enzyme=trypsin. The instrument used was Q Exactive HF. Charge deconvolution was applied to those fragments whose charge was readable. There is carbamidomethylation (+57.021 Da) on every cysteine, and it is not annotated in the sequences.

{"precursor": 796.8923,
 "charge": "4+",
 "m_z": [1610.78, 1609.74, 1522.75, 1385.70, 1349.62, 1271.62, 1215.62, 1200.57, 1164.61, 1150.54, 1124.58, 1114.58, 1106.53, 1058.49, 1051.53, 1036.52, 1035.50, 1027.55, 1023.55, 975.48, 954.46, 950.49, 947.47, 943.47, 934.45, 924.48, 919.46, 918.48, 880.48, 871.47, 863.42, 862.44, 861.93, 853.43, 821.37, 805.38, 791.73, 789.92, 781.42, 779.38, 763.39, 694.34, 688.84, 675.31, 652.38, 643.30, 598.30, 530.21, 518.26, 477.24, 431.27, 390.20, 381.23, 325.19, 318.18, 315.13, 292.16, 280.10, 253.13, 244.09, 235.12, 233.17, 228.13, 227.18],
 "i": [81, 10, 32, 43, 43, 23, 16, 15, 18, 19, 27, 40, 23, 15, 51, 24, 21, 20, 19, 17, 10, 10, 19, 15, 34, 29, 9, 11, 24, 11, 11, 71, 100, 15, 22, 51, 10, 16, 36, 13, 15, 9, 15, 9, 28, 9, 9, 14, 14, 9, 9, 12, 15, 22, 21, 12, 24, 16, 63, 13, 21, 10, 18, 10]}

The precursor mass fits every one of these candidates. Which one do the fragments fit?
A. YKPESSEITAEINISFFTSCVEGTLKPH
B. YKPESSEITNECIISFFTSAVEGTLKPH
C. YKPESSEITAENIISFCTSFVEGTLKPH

Answer: C
b and y ions with a match: 16 for A, 10 for B and 22 for C.

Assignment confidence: 99%
Annotation: 861.93 (y15 2+), 253.13 (y2), 805.38 (y14 2+), 1349.62 (b12), 1114.58 (y10), 781.42 (y7), 934.45 (b8), 1522.75 (y13), 652.38 (y6), 880.48 (y8), 292.16 (b2), 1106.53 (b10), 821.37 (b7), 318.18 (y6-NH3 2+), 235.12 (y2-H2O), 1035.50 (b9), 1027.55 (y9), 228.13 (int. NI), 975.48 (y17 2+), 1215.62 (y11), 853.43 (y15-NH3 2+), 381.23 (y3), 518.26 (b4), 244.09 (int. EN), 779.38 (b14-H2O 2+), 918.48 (y16 2+), 1609.74 (y14), 227.18 (int. II), 675.31 (b12 2+)